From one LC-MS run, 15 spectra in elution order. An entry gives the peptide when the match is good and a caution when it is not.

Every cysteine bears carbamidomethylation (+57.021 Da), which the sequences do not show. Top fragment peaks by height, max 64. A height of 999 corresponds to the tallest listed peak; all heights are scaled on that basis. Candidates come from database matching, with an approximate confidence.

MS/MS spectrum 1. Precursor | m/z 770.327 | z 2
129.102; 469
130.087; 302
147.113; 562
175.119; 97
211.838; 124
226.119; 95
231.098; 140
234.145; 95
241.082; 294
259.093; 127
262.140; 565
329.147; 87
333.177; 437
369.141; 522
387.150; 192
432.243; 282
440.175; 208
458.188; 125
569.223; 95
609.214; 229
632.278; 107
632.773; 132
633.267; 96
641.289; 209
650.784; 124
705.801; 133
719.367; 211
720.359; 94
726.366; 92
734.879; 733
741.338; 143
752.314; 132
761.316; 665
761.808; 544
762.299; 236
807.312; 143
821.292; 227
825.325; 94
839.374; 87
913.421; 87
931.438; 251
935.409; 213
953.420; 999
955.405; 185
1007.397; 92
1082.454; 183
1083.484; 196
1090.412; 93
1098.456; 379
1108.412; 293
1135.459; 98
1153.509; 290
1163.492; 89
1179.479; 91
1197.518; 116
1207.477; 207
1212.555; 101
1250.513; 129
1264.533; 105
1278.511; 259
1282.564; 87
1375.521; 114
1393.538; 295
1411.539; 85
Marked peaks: 129.10: y1-H2O; 130.09: y1-NH3; 147.11: y1; 231.10: a2; 241.08: b2-H2O; 259.09: b2; 262.14: y2; 329.15: int. EQA; 333.18: y3; 369.14: b3-H2O; 387.15: b3; 432.24: y4; 440.18: b4-H2O; 458.19: b4; 569.22: b5-H2O; 632.28: y12-H2O++; 632.77: y12-NH3++; 641.29: y12++; 705.80: y13++; 719.37: y7; 761.32: prec-H2O++; 761.81: prec-NH3++; 821.29: b7; 935.41: y9-H2O; 953.42: y9; 1082.45: y10; 1108.41: b10; 1153.51: y11; 1179.48: a11; 1207.48: b11; 1250.51: a12; 1264.53: y12-NH3; 1278.51: b12; 1375.52: b13-H2O; 1393.54: b13
Peptide matches:
  EEQAEPDGTEVADK + a sodium ion in place of a proton (+21.982 Da) (site open) - highly likely

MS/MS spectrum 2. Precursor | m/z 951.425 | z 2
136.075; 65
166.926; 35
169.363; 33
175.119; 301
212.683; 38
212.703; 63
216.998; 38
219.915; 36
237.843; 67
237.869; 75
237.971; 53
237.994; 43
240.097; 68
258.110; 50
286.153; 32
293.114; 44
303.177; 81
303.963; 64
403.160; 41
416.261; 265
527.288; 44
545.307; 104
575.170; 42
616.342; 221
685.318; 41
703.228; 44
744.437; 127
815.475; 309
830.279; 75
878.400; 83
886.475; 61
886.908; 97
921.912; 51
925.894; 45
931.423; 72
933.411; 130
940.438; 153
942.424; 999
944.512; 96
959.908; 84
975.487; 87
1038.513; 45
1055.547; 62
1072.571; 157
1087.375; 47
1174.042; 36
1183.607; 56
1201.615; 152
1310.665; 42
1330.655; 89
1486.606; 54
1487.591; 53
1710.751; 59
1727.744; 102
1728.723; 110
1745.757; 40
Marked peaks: 136.08: immonium Y; 175.12: y1; 240.10: b2-H2O; 258.11: b2; 286.15: y2-NH3; 303.18: y2; 403.16: b3-H2O; 416.26: y3; 527.29: y4-H2O; 545.31: y4; 616.34: y5; 744.44: y6; 815.48: y7; 830.28: b6; 878.40: y14-NH3++; 886.91: y14++; 942.42: prec-H2O++; 944.51: y8; 1055.55: y9-NH3; 1072.57: y9; 1087.38: b8; 1183.61: y10-H2O; 1201.62: y10; 1330.66: y11; 1486.61: b12; 1727.74: b14
Peptide matches:
  EQYEEEQEAKAELQR plus a sodium ion in place of a proton (+21.982 Da), site not determined - highly likely

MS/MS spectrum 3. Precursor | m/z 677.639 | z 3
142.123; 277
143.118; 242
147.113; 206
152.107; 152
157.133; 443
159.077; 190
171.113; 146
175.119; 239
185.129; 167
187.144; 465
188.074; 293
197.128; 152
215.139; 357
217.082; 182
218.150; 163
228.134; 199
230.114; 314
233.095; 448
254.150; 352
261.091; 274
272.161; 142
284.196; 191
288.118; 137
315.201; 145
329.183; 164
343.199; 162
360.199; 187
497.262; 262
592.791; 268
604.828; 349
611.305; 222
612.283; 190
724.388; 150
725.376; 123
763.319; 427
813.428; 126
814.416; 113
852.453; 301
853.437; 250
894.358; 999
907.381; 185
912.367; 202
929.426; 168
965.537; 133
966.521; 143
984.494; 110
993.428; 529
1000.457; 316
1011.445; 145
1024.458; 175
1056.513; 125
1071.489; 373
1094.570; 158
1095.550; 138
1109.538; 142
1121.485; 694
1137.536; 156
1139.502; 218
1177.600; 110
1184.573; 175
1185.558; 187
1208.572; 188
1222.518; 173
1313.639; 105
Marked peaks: 175.12: y1; 233.10: a2; 261.09: b2; 360.20: y3; 497.26: y4; 611.31: y5; 724.39: y6; 852.45: y7; 965.54: y8; 1094.57: y9
Peptide matches:
  MEGDLNEM[Oxidation]EIQLNHANR with an M+1 precursor - about even
  MEGDLN[Deamidated]EM[Oxidation]EIQLNHANR - less likely
  MEGDLNEM[Oxidation]EIQ[Deamidated]LNHANR - less likely
  MEGDLNEM[Oxidation]EIQLN[Deamidated]HANR - less likely

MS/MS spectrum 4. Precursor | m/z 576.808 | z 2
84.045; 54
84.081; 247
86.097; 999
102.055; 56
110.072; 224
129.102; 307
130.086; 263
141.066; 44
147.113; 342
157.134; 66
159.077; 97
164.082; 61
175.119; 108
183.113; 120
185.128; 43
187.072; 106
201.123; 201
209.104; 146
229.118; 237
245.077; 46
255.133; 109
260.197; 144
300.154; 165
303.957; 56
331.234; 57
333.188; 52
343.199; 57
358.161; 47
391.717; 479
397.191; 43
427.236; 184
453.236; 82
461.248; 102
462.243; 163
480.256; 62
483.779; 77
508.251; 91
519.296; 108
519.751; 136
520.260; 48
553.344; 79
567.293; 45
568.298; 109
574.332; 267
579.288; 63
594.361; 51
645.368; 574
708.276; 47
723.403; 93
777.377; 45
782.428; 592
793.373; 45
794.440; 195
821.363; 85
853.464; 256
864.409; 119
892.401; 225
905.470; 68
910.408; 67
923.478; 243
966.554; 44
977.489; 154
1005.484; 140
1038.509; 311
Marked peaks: 84.05: immonium Q-NH3; 86.10: immonium L/I; 110.07: immonium H; 157.13: int. AL-CO; 159.08: a2; 175.12: y1; 185.13: int. AL; 187.07: b2; 209.10: int. AH; 300.15: b3; 333.19: y3; 391.72: y7++; 427.24: y8++; 461.25: y4; 480.26: a5; 483.78: y9++; 508.25: b5; 519.30: y10++; 568.30: prec-NH3++; 574.33: y5; 579.29: b6; 645.37: y6; 782.43: y7; 853.46: y8; 966.55: y9
Peptide matches:
  N[Deamidated]ALAHALQSAR - almost certain

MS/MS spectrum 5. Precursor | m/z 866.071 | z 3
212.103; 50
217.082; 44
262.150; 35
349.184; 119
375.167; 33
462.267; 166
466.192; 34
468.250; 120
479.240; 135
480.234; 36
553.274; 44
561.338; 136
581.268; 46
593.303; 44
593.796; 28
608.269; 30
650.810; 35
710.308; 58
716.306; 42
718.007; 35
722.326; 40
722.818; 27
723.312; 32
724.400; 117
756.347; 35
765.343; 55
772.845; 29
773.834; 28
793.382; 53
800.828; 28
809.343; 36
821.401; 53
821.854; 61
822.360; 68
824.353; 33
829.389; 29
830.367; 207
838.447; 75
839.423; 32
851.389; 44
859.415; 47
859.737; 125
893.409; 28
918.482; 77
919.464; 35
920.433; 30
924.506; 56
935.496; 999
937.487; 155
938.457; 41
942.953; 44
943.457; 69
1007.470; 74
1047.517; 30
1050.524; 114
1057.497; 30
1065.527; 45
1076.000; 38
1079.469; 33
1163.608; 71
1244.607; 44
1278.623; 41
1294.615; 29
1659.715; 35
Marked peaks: 212.10: int. PN; 217.08: b2; 262.15: y2; 349.18: y3; 375.17: int. PNY; 462.27: y4; 468.25: y8++; 553.27: b10-NH3++; 561.34: y5; 581.27: b5; 710.31: b6; 724.40: y6; 756.35: y20+++; 773.83: b14++; 824.35: b7; 838.45: y7; 918.48: y8-NH3; 935.50: y8; 1047.52: b9-H2O; 1050.52: y9; 1065.53: b9; 1163.61: y10; 1278.62: y11
Peptide matches:
  TDLNHENLKGGDDLDPNYVLSSR plus an aluminium ion in place of three protons (+23.958 Da), site not determined - highly likely

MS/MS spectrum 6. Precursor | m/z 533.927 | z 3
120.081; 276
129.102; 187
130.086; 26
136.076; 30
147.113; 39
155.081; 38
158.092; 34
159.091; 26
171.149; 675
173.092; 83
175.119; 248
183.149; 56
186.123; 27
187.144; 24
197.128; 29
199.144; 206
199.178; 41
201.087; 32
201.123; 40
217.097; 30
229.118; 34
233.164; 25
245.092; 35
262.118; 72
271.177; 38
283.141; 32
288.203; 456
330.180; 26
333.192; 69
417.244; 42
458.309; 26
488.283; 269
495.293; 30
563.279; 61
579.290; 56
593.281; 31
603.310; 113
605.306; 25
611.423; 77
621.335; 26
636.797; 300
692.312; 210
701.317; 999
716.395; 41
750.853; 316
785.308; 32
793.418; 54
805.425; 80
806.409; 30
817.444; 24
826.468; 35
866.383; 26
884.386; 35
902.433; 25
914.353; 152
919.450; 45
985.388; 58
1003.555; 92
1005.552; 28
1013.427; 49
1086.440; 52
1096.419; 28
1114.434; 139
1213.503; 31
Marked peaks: -
Peptide matches: not identified

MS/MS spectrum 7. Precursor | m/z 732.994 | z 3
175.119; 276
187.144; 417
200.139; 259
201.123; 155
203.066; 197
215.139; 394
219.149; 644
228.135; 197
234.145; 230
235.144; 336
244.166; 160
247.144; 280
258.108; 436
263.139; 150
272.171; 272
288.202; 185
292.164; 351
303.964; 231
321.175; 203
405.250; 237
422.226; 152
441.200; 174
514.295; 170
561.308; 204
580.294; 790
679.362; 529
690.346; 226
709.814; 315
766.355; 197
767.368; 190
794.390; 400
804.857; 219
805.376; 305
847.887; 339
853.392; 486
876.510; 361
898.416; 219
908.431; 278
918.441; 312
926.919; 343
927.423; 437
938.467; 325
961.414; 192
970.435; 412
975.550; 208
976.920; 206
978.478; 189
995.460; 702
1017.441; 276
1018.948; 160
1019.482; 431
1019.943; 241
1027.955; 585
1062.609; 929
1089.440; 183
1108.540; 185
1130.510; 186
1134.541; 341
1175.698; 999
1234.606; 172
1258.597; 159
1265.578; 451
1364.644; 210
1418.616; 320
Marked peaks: -
Peptide matches: no confident match

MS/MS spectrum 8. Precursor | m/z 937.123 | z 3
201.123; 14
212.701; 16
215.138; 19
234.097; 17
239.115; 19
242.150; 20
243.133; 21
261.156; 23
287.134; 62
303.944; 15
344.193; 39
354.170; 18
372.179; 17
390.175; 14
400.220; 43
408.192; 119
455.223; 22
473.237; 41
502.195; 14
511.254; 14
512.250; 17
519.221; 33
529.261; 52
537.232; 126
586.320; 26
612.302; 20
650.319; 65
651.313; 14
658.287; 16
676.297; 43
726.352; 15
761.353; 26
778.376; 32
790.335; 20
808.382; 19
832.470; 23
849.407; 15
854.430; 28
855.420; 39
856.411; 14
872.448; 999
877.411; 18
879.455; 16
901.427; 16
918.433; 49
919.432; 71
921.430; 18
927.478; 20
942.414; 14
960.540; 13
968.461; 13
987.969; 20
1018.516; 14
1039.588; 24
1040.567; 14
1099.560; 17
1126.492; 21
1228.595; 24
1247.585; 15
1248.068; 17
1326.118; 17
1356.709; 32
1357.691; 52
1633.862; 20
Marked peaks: 215.14: a2; 243.13: b2; 354.17: b3-H2O; 372.18: b3; 726.35: y14++; 855.42: y16++; 968.46: b8-H2O; 1099.56: b9; 1228.60: b10
Peptide matches:
  ELEEISERLEEASGATSAQIEM[Oxidation]NKK with an M+1 precursor - about even

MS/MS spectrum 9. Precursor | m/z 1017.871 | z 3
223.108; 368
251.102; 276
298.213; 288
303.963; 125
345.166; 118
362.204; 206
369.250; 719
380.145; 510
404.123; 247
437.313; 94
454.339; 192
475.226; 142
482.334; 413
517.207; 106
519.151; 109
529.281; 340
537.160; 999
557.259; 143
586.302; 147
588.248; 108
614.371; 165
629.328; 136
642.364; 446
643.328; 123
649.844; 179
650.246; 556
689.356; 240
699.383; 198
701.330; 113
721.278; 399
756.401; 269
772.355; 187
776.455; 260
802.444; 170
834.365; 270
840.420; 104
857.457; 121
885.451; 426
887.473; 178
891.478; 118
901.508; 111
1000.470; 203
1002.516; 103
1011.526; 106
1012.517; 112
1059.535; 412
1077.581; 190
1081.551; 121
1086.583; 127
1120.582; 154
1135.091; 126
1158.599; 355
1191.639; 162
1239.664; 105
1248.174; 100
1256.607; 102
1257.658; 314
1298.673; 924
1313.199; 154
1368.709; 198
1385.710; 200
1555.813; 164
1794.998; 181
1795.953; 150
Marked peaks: 362.20: y3; 557.26: b5; 629.33: y11++; 776.46: y7; 891.48: y8; 1002.52: y9-NH3; 1077.58: y19++; 1120.58: y10; 1135.09: y20++; 1191.64: y21++; 1239.66: y22-NH3++; 1248.17: y22++; 1257.66: y11
Peptide matches:
  VAEQELLDASERVQLLHTQN[Deamidated]TSLINTK - highly likely

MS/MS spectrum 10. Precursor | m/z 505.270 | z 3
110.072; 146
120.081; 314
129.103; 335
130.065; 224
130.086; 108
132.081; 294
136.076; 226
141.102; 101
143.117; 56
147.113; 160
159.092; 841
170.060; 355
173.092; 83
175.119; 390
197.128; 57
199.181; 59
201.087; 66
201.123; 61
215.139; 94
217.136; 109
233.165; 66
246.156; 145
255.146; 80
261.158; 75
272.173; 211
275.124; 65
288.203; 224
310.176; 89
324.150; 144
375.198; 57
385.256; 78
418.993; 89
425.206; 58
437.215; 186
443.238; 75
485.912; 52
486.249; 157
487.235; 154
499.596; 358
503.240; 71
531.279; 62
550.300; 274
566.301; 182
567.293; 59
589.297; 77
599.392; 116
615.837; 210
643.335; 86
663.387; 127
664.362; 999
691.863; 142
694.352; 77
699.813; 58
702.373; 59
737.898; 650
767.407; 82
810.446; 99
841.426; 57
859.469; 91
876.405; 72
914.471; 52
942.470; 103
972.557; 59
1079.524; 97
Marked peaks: -
Peptide matches: not identified

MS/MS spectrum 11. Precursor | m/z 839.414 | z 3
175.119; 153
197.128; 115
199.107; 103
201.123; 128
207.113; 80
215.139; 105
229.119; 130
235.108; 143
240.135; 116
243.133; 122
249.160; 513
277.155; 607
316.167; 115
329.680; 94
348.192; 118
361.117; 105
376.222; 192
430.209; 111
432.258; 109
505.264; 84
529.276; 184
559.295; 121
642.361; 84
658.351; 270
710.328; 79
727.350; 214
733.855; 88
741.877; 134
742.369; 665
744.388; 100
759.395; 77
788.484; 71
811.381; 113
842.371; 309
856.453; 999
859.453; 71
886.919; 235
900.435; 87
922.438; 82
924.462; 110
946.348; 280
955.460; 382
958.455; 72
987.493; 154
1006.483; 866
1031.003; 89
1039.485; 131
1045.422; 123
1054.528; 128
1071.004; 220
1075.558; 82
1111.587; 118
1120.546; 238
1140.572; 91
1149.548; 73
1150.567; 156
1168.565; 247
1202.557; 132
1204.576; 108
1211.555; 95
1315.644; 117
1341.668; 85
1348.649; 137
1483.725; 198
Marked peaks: -
Peptide matches: no peptide assigned

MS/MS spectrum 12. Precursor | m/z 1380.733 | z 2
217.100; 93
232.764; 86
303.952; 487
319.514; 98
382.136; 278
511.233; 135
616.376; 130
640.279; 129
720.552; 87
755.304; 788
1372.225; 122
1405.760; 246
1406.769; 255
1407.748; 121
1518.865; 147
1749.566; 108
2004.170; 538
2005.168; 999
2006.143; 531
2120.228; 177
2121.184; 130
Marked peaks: 382.14: int. HED; 511.23: b4; 616.38: y5; 640.28: b5; 755.30: b6; 1405.76: y12; 1406.77: y12 iso1; 1518.87: y13; 2004.17: y17; 2005.17: y17 iso1
Peptide matches:
  MEIHEDPKFLITNYQGILTLNIR with an M+2 precursor - highly likely

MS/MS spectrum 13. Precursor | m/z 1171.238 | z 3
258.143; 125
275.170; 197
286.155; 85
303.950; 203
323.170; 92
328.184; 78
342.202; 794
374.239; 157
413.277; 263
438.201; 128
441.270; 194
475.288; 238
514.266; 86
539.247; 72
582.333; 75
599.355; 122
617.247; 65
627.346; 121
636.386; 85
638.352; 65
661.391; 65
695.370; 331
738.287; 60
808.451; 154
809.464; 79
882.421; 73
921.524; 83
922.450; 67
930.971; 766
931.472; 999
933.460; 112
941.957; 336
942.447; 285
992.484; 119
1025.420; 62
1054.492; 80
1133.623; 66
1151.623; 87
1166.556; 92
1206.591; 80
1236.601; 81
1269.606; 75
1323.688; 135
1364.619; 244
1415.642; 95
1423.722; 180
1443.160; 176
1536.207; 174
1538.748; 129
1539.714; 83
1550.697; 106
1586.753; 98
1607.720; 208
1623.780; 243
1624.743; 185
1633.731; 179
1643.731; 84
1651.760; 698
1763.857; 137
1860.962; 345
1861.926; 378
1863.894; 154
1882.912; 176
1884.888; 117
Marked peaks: 258.14: y2-NH3; 275.17: y2; 286.16: int. VW; 323.17: int. PPQ; 328.18: int. LDV; 342.20: b3; 374.24: y3; 413.28: a4; 441.27: b4; 475.29: y4; 514.27: int. LDVW; 539.25: int. PPQDT; 599.36: a5; 627.35: b5; 638.35: y5; 695.37: y6; 808.45: y7; 921.52: y8; 922.45: y17-NH3++; 930.97: y17++; 931.47: y17++ iso1; 1133.62: y10-H2O; 1151.62: y10; 1206.59: y21++; 1364.62: b12; 1423.72: y13; 1443.16: y26++; 1536.21: y27++; 1538.75: y14; 1550.70: b13; 1633.73: b14-H2O; 1651.76: b14; 1763.86: y16; 1860.96: y17
Peptide matches:
  LLDVWGCNAALEWTPPQDTGNTELLGYTVQK and a sodium ion in place of a proton (+21.982 Da), position not fixed by the fragments - highly likely

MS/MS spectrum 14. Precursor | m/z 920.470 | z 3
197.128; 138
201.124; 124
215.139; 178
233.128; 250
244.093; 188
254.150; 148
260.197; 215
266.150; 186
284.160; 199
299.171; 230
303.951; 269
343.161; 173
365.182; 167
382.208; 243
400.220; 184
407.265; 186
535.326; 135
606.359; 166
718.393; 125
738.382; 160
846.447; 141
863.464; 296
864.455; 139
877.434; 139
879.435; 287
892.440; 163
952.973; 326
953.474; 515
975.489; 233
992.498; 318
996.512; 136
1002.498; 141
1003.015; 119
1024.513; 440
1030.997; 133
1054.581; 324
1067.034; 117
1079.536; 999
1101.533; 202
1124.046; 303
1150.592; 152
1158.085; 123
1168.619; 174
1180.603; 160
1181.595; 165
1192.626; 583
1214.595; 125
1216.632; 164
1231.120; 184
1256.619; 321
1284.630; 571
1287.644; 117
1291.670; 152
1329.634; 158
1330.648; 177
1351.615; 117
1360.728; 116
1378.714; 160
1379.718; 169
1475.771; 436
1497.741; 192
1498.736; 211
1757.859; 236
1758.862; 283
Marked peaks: -
Peptide matches: not identified

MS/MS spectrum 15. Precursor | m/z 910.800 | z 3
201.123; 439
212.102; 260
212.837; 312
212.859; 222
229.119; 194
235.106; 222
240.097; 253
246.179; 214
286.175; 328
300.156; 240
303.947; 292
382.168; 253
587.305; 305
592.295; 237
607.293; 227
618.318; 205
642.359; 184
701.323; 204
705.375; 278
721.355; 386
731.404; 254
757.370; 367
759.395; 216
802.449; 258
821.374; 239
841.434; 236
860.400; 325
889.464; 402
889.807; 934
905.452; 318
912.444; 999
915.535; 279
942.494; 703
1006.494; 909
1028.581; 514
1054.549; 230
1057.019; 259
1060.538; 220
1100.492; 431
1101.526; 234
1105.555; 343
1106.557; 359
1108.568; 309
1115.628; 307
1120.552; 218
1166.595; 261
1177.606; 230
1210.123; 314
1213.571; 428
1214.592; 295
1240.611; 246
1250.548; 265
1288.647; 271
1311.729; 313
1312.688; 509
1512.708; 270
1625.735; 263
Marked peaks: 212.10: b3; 246.18: y2; 382.17: b5-H2O; 759.40: y14++; 821.37: y7; 942.49: y9-CH4SO; 1006.49: y9; 1100.49: b11; 1105.56: y10; 1106.56: y10 iso1; 1213.57: b12; 1288.65: y24++; 1512.71: b15
Peptide matches:
  GPGTSFEFALAIVEALVGKDM[Oxidation]ANQVK plus a sodium ion in place of a proton (+21.982 Da), site not determined - about even

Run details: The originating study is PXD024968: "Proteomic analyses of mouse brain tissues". The biological source of the sample is Mus musculus. Tissue proteins run briefly into an SDS-PAGE gel, single band excised, trypsin digested; label-free shotgun LC-MS/MS on a Q Exactive HF; Mascot search against mouse SwissProt. Peptides were generated by digestion with trypsin. Instrument and fragmentation method: Q Exactive HF, HCD.